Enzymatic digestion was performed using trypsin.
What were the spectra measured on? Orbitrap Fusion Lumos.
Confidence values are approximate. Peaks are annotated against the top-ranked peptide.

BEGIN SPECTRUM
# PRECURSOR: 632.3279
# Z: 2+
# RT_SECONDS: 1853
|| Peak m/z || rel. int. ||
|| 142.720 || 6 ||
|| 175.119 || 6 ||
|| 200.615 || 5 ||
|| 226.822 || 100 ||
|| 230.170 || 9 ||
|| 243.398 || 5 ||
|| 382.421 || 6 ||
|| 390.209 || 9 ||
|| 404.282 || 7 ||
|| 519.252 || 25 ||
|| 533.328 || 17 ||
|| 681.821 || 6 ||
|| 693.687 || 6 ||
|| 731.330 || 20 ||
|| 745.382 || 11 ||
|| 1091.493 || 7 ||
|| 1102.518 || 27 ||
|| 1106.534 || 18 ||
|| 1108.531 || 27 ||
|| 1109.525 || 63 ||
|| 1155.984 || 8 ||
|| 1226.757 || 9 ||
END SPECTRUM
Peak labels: y1 = 175.119, y3 = 390.209, y4 = 519.252, y6 = 731.330, b1 = 404.282, b2 = 533.328
Candidate sequences:
1) (+304.21)-VEPDESQR 99%
PTMs: a TMTpro tag on the N-terminus
Mass error: -1.2 ppm
Share of listed intensity explained: 21%
Bond coverage: 5 of 7